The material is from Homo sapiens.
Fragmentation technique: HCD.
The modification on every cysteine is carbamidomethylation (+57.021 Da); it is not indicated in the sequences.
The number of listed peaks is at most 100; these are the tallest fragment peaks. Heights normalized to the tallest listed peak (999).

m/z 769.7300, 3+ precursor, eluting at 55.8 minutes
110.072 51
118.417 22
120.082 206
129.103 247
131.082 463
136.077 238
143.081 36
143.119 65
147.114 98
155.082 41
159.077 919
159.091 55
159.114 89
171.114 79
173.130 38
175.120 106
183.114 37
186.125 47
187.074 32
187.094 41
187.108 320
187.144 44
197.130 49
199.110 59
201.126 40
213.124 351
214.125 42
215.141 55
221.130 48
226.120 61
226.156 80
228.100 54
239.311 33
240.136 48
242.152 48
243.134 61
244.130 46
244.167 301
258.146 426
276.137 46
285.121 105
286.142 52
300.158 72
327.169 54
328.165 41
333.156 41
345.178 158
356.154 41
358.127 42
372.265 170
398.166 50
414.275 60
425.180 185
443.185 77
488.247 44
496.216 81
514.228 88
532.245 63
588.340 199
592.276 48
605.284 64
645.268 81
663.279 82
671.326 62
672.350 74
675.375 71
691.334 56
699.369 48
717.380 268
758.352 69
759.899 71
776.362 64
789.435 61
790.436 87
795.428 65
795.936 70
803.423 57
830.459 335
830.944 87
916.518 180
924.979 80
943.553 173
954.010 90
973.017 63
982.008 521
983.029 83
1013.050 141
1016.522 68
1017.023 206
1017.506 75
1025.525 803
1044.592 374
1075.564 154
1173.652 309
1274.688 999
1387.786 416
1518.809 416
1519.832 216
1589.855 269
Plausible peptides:
  SAVSGGSTAAMITETIIETDKPK (confidence 0.90)
Monoisotopic mass: 2306.1675 Da | Error: +0.3 ppm | Share of listed intensity explained: 68% | Bonds covered: 18 of 22 | Source protein: Coatomer subunit delta (ARCN1, P48444) | Position in protein: 189-211 | Organism: Homo sapiens | Precursor neutral mass: 2306.168 Da | Residues the ladder does not order: S1-A2, S7-T8, T19-D20
Matched peaks: 147.114 [y1]; 244.167 [y2]; 372.265 [y3]; 588.340 [y5]; 717.380 [y6]; 830.459 [y7]; 943.553 [y8]; 1044.592 [y9]; 1173.652 [y10]; 1274.688 [y11]; 1387.786 [y12]; 1518.809 [y13]; 759.899 [y13(2+)]; 1589.855 [y14]; 795.428 [y14(2+)]; 830.944 [y15(2+)]; 924.979 [y17(2+)]; 982.008 [y19(2+)]; 1025.525 [y20(2+)]; 159.077 [b2]; 258.146 [b3]; 345.178 [b4]; 129.103 [y1-18]; 226.156 [y2-18]; 699.369 [y6-18]; 973.017 [y19-18(2+)]; 1016.522 [y20-18(2+)]; 1017.023 [y20-17(2+)]; 240.136 [b3-18]; 327.169 [b4-18]; 131.082 [a2]; 143.081 [internal AA]; 143.119 [internal AV-28]; 159.114 [internal VS-28]; 171.114 [internal AV]; 187.108 [internal VS]; 187.144 [internal IT-28]; 197.130 [internal IT-18]; 215.141 [internal IT]; 243.134 [internal IE]; 244.130 [internal DK]; 795.936 [y14(2+)+i]